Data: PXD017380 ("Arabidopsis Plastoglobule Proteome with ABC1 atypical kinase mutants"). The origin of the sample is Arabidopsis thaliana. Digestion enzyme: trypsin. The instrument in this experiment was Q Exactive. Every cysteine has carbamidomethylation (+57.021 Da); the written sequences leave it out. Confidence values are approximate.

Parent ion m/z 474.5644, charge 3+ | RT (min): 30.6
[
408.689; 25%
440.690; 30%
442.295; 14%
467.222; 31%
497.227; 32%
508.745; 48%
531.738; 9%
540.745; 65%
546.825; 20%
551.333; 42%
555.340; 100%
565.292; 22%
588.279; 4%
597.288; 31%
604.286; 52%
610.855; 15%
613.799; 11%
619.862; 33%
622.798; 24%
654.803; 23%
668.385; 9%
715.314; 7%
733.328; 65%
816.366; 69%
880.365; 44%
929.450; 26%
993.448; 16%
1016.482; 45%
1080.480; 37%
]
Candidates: {"LDLSLM[+15.9949]EHYER": "high"}
Molecular formula: C61H96N16O21S; Precursor error: +4.0 ppm; Share of listed intensity explained: 74%; Backbone bonds with an ion: 8 of 10; Neutral mass: 1420.671 Da; Order not shown by the fragments: Y9-R11
Peak identities: 467.222 y3, 604.286 y4, 733.328 y5, 880.365 y6, 440.690 y6^2, 993.448 y7, 497.227 y7^2, 1080.480 y8, 540.745 y8^2, 597.288 y9^2, 654.803 y10^2, 715.314 y5-H2O, 816.366 y6-CH4SO, 408.689 y6-CH4SO^2, 929.450 y7-CH4SO, 1016.482 y8-CH4SO, 508.745 y8-CH4SO^2, 531.738 y8-H2O^2, 565.292 y9-CH4SO^2, 588.279 y9-H2O^2, 622.798 y10-CH4SO^2